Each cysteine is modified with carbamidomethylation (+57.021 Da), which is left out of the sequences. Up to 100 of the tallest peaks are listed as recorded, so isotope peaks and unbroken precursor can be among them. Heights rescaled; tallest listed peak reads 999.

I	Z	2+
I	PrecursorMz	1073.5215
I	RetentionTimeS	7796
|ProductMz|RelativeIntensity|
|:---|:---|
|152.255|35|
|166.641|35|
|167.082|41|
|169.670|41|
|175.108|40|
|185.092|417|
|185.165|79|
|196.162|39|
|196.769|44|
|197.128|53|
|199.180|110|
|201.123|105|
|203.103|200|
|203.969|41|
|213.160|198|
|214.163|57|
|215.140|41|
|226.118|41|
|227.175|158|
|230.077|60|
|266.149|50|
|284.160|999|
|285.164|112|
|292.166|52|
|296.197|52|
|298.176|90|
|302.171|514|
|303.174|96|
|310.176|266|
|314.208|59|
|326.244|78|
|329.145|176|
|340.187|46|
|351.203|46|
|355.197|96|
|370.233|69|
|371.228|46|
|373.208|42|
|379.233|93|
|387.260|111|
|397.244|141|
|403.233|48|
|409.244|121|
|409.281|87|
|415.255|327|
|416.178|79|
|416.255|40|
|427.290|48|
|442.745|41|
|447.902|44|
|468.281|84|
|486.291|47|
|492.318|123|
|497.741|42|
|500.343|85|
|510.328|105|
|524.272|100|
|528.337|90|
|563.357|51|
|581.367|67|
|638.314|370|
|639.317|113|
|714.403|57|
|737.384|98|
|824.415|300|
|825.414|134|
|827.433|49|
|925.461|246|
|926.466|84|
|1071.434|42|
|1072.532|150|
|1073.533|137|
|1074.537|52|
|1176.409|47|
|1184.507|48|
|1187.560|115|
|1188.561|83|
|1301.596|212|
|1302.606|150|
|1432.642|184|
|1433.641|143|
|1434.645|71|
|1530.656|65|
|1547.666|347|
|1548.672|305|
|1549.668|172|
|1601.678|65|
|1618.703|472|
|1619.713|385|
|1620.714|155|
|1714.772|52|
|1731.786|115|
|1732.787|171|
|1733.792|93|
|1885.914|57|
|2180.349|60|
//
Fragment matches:
mz,ion
310.176,y2
409.244,y3
524.272,y4
638.314,y5
737.384,y6
824.415,y7
925.461,y8
1187.560,y10
1301.596,y11
1432.642,y12
1547.666,y13
1618.703,y14
1731.786,y15
203.103,b2
302.171,b3
415.255,b4
528.337,b5
714.403,b7
292.166,y2-H2O
1601.678,y14-NH3
1714.772,y15-NH3
185.092,b2-H2O
284.160,b3-H2O
397.244,b4-H2O
510.328,b5-H2O
581.367,b6-H2O
827.433,b8-H2O
175.108,a2
387.260,a4
500.343,a5
185.165,int. VL-CO
199.180,int. LL-CO
201.123,int. TV
213.160,int. VL
227.175,int. LL
230.077,int. ND
296.197,int. TVL-H2O
314.208,int. TVL
326.244,int. VLL
329.145,int. VND
416.178,int. SVND
427.290,int. TVLL
214.163,int. VL iso1
285.164,b3-H2O iso1
303.174,b3 iso1
416.255,b4 iso1
639.317,y5 iso1
825.414,y7 iso1
926.466,y8 iso1
1188.561,y10 iso1
1302.606,y11 iso1
1433.641,y12 iso1
1434.645,y12 iso2
1548.672,y13 iso1
1549.668,y13 iso2
1619.713,y14 iso1
1620.714,y14 iso2
1732.787,y15 iso1
1733.792,y15 iso2
Suggested sequence: TTVLLADMNDFTSVNDVYK (confidence 99%)
Modifications: none
Matched intensity: 82%
Bond coverage: 15 of 18
Protein match: 2-iminobutanoate/2-iminopropanoate deaminase (LOC127366406, A0A8C4DVH9)
Protein's organism: Dicentrarchus labrax

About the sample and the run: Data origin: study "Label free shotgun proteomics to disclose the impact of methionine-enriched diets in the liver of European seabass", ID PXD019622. Biological source: Dicentrarchus labrax. Sample conditions: material: liver; time: 85 days of feeding. Digested with trypsin. Acquisition was done on Q Exactive.